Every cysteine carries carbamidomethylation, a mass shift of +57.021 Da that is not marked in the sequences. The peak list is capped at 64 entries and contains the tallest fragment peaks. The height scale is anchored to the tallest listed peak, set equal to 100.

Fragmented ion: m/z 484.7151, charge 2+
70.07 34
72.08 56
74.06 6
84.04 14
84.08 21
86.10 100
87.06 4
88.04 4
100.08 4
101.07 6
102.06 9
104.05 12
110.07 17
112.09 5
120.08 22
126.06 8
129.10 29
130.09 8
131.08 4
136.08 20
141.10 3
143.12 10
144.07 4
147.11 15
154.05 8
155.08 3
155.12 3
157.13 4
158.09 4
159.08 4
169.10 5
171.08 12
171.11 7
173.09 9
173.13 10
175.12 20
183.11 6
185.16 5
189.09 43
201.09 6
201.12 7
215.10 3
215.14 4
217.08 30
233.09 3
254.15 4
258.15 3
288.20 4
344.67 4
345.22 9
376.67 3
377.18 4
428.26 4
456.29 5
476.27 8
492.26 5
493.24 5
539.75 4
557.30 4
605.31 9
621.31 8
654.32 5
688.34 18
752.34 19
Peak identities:
- 84.04: immonium E-H2O
- 86.10: immonium L/I
- 102.06: immonium E
- 104.05: immonium M
- 112.09: immonium R-NH3
- 158.09: y1-NH3
- 175.12: y1
- 189.09: a2
- 217.08: b2
- 288.20: y2
- 344.67: y6-CH4SO++
- 345.22: y3
- 376.67: y6++
- 476.27: y4
- 605.31: y5
- 688.34: y6-CH4SO
- 752.34: y6
Rank 1: SEM[Oxidation]EMGLR, fair; else SEMEM[Oxidation]GLR, speculative
Protein: Hexokinase-1 (Hk1, P17710)
Residues: 549-556
Taxon: Mus musculus
Observed mass: 967.416 Da

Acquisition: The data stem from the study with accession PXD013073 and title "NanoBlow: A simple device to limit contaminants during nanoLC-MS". Source species: Mus musculus. Conditions of this sample: material: brain tryptic digest; dose: 100 ng peptide injected. For digestion, trypsin was used. Tandem mass spectra were obtained on Q Exactive by means of HCD fragmentation.